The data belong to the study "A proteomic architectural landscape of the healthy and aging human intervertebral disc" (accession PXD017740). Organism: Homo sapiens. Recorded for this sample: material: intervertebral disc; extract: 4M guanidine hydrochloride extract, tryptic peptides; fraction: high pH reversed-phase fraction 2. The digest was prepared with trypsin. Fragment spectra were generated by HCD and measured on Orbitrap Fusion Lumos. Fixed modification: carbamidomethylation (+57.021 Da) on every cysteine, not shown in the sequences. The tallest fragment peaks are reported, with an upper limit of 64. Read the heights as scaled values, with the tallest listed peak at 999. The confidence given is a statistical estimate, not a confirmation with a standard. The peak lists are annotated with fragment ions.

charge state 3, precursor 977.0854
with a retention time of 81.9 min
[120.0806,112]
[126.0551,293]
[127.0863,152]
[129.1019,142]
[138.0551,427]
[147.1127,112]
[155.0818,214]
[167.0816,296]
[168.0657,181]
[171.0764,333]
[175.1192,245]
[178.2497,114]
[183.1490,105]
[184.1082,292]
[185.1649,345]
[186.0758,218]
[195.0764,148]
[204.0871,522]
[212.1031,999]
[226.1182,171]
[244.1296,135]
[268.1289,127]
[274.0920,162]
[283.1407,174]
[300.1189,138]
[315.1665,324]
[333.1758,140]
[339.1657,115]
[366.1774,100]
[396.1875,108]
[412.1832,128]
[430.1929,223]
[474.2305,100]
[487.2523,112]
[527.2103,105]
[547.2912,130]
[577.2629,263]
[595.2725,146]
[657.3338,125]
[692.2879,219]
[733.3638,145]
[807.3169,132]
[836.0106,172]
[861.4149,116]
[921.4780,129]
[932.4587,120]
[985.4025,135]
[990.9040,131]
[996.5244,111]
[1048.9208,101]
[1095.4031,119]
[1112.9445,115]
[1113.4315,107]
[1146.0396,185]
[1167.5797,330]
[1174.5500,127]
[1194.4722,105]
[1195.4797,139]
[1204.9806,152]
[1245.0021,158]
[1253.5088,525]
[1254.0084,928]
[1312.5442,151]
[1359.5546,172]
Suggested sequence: unassigned
Precursor neutral mass: 2928.234 Da